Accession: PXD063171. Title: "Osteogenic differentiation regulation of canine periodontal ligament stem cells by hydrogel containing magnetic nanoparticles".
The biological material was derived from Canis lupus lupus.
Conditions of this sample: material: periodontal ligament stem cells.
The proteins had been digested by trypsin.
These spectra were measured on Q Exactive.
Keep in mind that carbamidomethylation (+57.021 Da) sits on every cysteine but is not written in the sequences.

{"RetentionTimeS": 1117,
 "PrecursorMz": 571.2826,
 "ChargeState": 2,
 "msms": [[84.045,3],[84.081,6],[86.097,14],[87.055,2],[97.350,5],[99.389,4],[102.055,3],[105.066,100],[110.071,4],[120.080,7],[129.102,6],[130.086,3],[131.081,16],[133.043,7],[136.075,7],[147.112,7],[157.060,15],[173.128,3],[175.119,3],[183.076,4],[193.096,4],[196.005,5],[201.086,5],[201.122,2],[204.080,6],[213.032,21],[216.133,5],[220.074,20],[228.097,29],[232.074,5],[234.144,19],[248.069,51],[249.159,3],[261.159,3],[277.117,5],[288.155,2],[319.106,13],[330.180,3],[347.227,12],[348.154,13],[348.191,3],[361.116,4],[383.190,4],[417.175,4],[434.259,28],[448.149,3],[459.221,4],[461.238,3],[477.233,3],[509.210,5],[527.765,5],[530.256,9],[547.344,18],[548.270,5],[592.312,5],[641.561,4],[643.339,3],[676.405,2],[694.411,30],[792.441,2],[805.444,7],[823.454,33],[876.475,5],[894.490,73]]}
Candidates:
- SCAEFLSLSK, 60%
- SCAEFLSISK, 35%
Precursor neutral mass: 1140.551 Da
Peaks accounted for (first sequence): 147.112 (y1 +K), 234.144 (y2 +S), 347.227 (y3 +L), 434.259 (y4 +S), 547.344 (y5 +L), 694.411 (y6 +F), 823.454 (y7 +E), 894.490 (y8 +A), 527.765 (y9(2+) +C), 248.069 (b2 +SC), 319.106 (b3 +A), 448.149 (b4 +E), 129.102 (y1-18), 130.086 (y1-17), 216.133 (y2-18), 676.405 (y6-18), 805.444 (y7-18), 876.475 (y8-18), 220.074 (a2), 173.128 (internal-LS-28), 183.076 (internal-AE-18), 201.086 (internal-AE), 201.122 (internal-LS), 204.080 (internal-CA-28), 232.074 (internal-CA), 261.159 (internal-FL), 277.117 (internal-EF), 288.155 (internal-SLS), 330.180 (internal-FLS-18), 348.154 (internal-AEF), 348.191 (internal-FLS), 361.116 (internal-CAE), 461.238 (internal-AEFL), 477.233 (internal-EFLS), 84.045 (immonium E-18), 84.081 (immonium K-17), 86.097 (immonium L/I), 102.055 (immonium E), 120.080 (immonium F), 133.043 (immonium C(cam))